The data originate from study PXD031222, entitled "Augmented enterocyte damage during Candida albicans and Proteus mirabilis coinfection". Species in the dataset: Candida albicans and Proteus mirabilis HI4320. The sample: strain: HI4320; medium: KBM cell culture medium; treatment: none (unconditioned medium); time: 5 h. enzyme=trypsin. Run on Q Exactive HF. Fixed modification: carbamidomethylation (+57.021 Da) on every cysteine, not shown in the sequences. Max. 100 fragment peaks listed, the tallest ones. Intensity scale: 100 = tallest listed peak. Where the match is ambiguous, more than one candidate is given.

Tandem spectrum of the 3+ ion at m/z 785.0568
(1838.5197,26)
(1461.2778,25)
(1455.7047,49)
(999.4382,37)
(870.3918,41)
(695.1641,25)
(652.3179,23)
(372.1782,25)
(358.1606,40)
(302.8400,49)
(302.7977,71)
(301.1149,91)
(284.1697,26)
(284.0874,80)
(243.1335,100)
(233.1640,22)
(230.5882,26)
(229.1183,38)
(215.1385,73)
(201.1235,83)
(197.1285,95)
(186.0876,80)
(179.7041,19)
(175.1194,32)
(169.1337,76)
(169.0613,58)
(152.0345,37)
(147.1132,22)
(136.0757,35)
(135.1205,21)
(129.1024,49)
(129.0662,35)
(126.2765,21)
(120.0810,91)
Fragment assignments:
147.1132	y1+ +K
284.1697	y2+ +H
870.3918	y7+
999.4382	y8+ +E
1455.7047	y12+
186.0876	b2+ +GQ
301.1149	b3+ +D
129.1024	y1-H2O+
169.0613	b2-NH3+
284.0874	b3-NH3+
358.1606	int(DLE)
372.1782	int(EIE)
120.0810	imm F
Interpretation: GQDLEIELPVFLEEAQEEHK
Certainty: probable, 90%
Formula: C104H161N25O37
Calculated mass: 2352.1485 Da
Cleavages seen: 7 of 19
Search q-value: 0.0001
Organism: Proteus mirabilis
Measured neutral mass: 2352.149 Da